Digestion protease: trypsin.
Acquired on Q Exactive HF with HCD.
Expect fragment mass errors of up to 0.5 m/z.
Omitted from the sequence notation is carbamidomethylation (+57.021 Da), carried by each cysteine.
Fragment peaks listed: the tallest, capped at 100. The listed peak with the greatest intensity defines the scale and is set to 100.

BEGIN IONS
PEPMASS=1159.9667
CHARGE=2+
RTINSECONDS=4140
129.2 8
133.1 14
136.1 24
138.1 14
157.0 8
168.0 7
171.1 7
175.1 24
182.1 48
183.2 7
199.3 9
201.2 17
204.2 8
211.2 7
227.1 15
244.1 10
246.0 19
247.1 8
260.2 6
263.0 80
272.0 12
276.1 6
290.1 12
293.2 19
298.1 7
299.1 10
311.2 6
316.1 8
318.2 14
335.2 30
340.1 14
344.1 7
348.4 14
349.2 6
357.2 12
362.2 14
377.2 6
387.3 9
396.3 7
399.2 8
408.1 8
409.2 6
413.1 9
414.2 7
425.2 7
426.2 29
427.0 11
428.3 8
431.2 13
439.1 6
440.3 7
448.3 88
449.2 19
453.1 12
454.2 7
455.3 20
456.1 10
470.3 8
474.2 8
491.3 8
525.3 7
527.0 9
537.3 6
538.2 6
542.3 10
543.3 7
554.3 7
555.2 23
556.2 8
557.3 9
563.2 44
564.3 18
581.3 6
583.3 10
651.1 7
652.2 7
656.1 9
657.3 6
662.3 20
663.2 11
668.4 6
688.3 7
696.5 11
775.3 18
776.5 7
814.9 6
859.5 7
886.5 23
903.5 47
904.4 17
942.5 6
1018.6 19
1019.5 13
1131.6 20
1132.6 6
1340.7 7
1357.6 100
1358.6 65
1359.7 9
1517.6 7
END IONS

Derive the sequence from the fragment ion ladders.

The precursor is at m/z 1159.9667, its charge is 2+, and its neutral mass is 2317.919 Da.

y ions in order from the C-terminus, measured from water plus a proton (19.018):
y1 175.1: +156.1 = R
y2 335.2: +160.1 = C(+57.02)
y3 448.3: +113.1 = L/I
y4 563.2: +114.9 = D
y5 662.3: +99.1 = V
y6 775.3: +113.0 = L/I
y7 903.5: +128.2 = K/Q
y8 1018.6: +115.1 = D
y9 1131.6: +113.0 = L/I
y11 1357.6: +226.0 = a gap that could be E + P, or L/I + L/I
y12 1517.6: +160.0 = C(+57.02)
Going from the last y ion to the whole peptide (MH+): 801.3 = a stretch of undetermined residues

b series, N-terminal residue first, counted from a proton (1.007):
b2 263.0: +262.0 = a gap that could be D + F, or D + M(+15.99), or M + M, or V + Y
b3 426.2: +163.2 = Y
b4 555.2: +129.0 = E

Across the two ladders, b 555.2 to the complement of y 1517.6: 247.1 = a gap that could be C(+57.02) + S

From these steps alone: [262.0]YE[247.1]C[226.0]LD(K/Q)LVDLCR. Each L may be isoleucine.

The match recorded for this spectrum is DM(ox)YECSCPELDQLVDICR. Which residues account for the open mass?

Gap 262.0 -> DM(ox) (262.062)
Gap 247.1 -> C(cam)S (247.063)
Gap 226.0 -> PE (226.095)
The peptide's calculated mass is 2317.932 Da.

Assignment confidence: almost certain
Annotated peaks: {"1357.6": "y11", "448.3": "y3", "263.0": "b2", "1358.6": "y11 isotope", "903.5": "y7", "563.2": "y4", "335.2": "y2", "426.2": "b3", "136.1": "Y immonium", "175.1": "y1", "886.5": "y7-NH3", "555.2": "b4", "1131.6": "y9", "662.3": "y5", "449.2": "y3 isotope", "1018.6": "y8", "775.3": "y6", "564.3": "y4 isotope", "904.4": "y7 isotope", "431.2": "y3-NH3", "1019.5": "y8 isotope", "663.2": "y5 isotope", "427.0": "b3 isotope", "556.2": "b4 isotope", "408.1": "b3-H2O", "1340.7": "y11-NH3", "776.5": "y6 isotope", "1517.6": "y12", "537.3": "b4-H2O", "1132.6": "y9 isotope"}